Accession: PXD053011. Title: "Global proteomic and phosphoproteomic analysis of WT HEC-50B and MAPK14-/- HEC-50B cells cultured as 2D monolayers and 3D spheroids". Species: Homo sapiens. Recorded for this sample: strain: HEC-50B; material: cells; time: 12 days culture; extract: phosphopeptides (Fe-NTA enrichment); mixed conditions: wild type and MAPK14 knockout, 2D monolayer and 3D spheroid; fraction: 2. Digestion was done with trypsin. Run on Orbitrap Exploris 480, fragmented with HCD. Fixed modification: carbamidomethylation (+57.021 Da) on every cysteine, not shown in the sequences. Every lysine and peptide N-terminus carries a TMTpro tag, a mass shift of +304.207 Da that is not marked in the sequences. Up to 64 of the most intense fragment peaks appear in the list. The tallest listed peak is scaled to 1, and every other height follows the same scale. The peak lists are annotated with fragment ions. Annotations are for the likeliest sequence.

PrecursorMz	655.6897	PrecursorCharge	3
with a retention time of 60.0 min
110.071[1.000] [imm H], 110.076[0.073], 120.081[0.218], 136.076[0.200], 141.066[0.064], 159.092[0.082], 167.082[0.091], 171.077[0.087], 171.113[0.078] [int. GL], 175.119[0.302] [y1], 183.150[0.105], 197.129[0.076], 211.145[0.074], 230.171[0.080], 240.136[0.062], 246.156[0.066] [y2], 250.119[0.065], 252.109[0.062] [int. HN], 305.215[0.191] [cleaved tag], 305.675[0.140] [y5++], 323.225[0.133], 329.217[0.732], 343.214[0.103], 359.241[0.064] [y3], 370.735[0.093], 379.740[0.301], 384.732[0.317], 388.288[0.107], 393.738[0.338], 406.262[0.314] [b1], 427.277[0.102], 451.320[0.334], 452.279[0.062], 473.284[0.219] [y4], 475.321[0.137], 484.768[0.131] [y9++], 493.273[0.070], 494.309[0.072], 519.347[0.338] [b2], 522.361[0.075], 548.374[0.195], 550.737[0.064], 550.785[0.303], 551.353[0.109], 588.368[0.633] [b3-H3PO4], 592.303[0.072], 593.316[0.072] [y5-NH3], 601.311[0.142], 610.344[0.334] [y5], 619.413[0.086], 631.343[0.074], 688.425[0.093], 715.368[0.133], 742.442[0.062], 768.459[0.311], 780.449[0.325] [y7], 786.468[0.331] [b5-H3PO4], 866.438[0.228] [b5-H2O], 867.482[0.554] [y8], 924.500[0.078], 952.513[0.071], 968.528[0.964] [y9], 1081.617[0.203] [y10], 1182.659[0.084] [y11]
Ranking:
1. TLS[Phospho]PTITSGLHNIAR (0.99)
Molecular formula: C76[13C]7H143N22[15N]2O28P
Calculated monoisotopic mass: 1964.0417 Da
Error: +2.8 ppm
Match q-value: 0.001
Source protein: Protein transport protein Sec31A (SEC31A, O94979)
Residues: 1161-1175
Species: Homo sapiens
Measured neutral mass: 1964.047 Da
Peptide ends: one end was not made by the enzyme
Order not fixed by the main ion series: S3-P4, G9-L10